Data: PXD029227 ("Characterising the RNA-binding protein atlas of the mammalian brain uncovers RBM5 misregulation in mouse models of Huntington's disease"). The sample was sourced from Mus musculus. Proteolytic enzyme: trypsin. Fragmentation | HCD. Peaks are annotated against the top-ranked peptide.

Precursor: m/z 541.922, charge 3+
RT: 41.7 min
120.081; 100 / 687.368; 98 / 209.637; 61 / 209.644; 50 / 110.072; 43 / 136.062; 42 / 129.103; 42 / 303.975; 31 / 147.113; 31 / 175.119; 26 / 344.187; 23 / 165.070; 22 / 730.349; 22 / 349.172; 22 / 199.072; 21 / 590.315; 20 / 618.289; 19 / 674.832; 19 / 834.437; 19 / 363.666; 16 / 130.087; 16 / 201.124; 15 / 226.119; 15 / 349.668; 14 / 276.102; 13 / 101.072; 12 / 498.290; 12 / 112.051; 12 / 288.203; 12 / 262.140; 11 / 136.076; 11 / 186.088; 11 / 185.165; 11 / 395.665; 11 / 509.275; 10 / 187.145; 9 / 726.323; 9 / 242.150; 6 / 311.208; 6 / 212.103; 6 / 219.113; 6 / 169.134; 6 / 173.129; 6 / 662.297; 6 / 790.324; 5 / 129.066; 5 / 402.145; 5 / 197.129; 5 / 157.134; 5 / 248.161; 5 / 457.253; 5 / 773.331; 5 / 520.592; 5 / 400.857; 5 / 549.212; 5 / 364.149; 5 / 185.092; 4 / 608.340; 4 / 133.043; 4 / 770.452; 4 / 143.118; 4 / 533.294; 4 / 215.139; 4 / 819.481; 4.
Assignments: immonium Q (101.072), immonium H (110.072), immonium F (120.081), internal GA (129.066), y(1)-H2O (129.103), y(1)-NH3 (130.087), y(1) (147.113), internal IS-CO (173.129), internal IS (201.124), b(2)-CH4SO (212.103), internal PGA (226.119), internal QI (242.150), y(2) (262.140), b(2) (276.102), y(7)^2 (344.187), y(3) (349.172), b(6)^2 (395.665), internal M(diox)TH (402.145), precursor-CH4SO^3 (520.592), y(5) (533.294), internal M(diox)THF (549.212), y(6) (590.315), y(11)^2 (618.289), y(12)^2 (674.832), y(7) (687.368), b(6)-CH4SO (726.323), y(13)-NH3^2 (730.349), b(6) (790.324), y(8) (834.437)
Best hit: M(ox)QIM(diox)THFPGAISDK (fairly confident)
Modified residues: oxidation on M1 and dioxidation on M4 | Chemical formula: C69H110N18O23S2 | Share of listed intensity explained: 57% | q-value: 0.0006 | Protein's organism: Mus musculus | Neutral mass: 1622.744 Da